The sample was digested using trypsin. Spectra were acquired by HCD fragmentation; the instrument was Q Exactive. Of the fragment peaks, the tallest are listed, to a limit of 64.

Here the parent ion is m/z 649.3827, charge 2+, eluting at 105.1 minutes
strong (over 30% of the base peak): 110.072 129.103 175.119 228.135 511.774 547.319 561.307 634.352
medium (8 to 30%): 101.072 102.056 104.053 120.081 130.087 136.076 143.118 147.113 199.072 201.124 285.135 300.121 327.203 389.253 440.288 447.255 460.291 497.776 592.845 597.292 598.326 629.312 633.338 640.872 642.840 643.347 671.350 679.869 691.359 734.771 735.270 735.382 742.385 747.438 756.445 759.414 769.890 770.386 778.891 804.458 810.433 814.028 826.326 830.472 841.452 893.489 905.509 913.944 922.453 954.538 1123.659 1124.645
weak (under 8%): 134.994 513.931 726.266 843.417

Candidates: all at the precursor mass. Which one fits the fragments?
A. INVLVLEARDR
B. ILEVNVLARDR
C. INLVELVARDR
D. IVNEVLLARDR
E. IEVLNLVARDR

INVLVLEARDR (A).

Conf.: 99%
Interpreted peaks:
175.119 y1
228.135 b2
327.203 b3
1123.659 b10
102.056 immonium E
841.452 y7-NH3
742.385 y6-NH3
954.538 y8-NH3
759.414 y6
640.872 p-NH3²⁺
592.845 y10²⁺
440.288 b4
Likely interfering peptide: QRTGLSIHEVYGQSETGISSATLR (4+, m/z 648.34): y3 389.253, y4 460.291, y5 547.319, y6 634.352, y7 747.438, y8 804.458, y9 905.509